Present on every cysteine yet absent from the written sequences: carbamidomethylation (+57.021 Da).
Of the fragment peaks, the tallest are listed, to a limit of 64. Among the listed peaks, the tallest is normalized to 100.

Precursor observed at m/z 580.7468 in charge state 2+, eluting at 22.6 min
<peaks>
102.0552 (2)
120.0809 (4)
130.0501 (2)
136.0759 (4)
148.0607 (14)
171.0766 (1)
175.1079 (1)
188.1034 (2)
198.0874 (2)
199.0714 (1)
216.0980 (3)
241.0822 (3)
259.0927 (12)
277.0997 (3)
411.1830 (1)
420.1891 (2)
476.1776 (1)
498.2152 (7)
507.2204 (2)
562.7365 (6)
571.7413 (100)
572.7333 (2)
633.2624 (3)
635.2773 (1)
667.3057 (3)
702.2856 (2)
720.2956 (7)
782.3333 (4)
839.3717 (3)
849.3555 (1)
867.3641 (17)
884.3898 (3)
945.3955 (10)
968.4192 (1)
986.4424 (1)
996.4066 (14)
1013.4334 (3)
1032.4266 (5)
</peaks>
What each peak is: 148.0607 (y1); 277.0997 (y2); 667.3057 (y5); 782.3333 (y6); 945.3955 (y7); 1032.4266 (y8); 216.0980 (b2); 884.3898 (b7); 1013.4334 (b8); 507.2204 (b8++); 130.0501 (y1-H2O); 259.0927 (y2-H2O); 198.0874 (b2-H2O); 199.0714 (b2-NH3); 476.1776 (b4-H2O); 633.2624 (b5-NH3); 720.2956 (b6-NH3); 867.3641 (b7-NH3); 996.4066 (b8-NH3); 498.2152 (b8-H2O++); 188.1034 (a2); 571.7413 (precursor-H2O++); 102.0552 (immonium E); 120.0809 (immonium F); 136.0759 (immonium Y)
Likeliest peptide: QSYDRSFEE
Reliability: secure, 99%
Lower-ranked matches: nothing close
Elemental formula: C49H69N13O20 | Monoisotopic mass: 1159.4782 Da | Precursor mass error: +0.7 ppm | Intensity explained: 90% | Bonds covered: 6 of 8 | Precursor neutral mass: 1159.479 Da

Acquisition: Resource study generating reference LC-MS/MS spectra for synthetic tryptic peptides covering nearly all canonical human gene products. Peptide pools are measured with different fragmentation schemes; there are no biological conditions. Experimental condition: run type: standard. Fragmentation was carried out by HCD. The peptides are synthetic standards.